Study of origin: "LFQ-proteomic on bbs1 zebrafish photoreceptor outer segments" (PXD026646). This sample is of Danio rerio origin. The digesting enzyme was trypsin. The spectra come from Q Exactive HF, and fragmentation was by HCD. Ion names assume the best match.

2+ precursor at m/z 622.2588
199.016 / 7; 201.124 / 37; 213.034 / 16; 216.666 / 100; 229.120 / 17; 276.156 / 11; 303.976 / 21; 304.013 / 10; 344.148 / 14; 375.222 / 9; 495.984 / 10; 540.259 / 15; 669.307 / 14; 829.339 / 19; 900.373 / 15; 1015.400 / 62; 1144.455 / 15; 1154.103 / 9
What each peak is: y(4) (540.259), y(5) (669.307), y(6) (829.339), y(7) (900.373), y(8) (1015.400), y(9) (1144.455), b(2) (229.120), b(3) (344.148), a(2) (201.124)
Sequences that fit:
- VEDAC[Carbamidomethyl]EMYAR	confident
Modifications: carbamidomethylation on C5; Elemental formula: C50H78N14O19S2; Theoretical neutral mass: 1242.5009 Da; Precursor mass error: +1.7 ppm; Matched intensity: 52%; Cleavages seen: 6 of 9; Protein match: Zgc:112161 (napba, Q502J1); Protein positions: 38-47; Protein's organism: Danio rerio